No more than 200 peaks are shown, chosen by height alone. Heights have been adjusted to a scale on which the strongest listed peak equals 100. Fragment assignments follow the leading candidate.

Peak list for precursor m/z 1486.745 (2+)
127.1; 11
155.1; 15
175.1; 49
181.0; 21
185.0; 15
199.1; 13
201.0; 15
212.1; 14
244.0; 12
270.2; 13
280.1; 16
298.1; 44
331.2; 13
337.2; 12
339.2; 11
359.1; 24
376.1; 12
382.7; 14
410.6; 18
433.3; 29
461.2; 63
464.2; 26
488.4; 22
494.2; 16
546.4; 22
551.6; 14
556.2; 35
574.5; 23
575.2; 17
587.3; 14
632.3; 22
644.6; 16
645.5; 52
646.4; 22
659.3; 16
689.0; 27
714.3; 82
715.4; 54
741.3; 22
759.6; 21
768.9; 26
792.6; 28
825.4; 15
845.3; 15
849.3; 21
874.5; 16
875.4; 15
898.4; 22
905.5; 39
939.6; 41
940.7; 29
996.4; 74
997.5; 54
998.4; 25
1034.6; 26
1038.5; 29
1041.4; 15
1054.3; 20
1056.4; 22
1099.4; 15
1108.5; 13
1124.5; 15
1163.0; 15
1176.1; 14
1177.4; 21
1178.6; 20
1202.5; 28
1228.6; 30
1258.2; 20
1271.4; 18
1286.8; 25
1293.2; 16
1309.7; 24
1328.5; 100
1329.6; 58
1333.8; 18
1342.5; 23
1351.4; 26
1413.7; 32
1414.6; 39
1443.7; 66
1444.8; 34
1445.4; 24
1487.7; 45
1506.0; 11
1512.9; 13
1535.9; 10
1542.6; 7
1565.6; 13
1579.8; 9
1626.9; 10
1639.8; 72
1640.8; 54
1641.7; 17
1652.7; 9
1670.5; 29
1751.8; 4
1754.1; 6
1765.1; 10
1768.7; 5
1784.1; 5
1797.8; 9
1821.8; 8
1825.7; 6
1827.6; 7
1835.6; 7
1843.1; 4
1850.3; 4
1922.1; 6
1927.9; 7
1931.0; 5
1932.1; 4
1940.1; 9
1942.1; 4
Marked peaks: {"175.1": "y1", "185.0": "b2", "270.2": "y2-H2O", "359.1": "y3", "464.2": "b5-H2O", "488.4": "y4", "645.5": "b6", "646.4": "b6 isotope", "714.3": "y6", "825.4": "y7-NH3", "905.5": "b8", "939.6": "y8", "940.7": "y8 isotope", "996.4": "y9", "997.5": "y9 isotope", "1034.6": "y19 2+", "1124.5": "y10", "1271.4": "y11", "1328.5": "y12", "1329.6": "y12 isotope", "1333.8": "b12", "1413.7": "b13-NH3", "1443.7": "y13", "1444.8": "y13 isotope", "1512.9": "b14-NH3", "1542.6": "y14", "1626.9": "b15-H2O", "1639.8": "y15", "1640.8": "y15 isotope", "1922.1": "y18-H2O"}
Top candidate: AIPTVYLFQN(+0.98)GQPVDGFQGPQPEEAIR
Confidence: more likely than not, 75%
Lower-ranked matches: AIPTVYLFQ(+0.98)NGQPVDGFQGPQPEEAIR, less likely, 15%; AIPTVYLFQNGQ(+0.98)PVDGFQGPQPEEAIR, less likely, 10%
Too few site-determining ions to place the modification firmly.

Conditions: Protease: trypsin. The fragmentation method was HCD, and the measurements were made on Orbitrap Fusion. The fragment scans are low resolution (about ±0.5 m/z).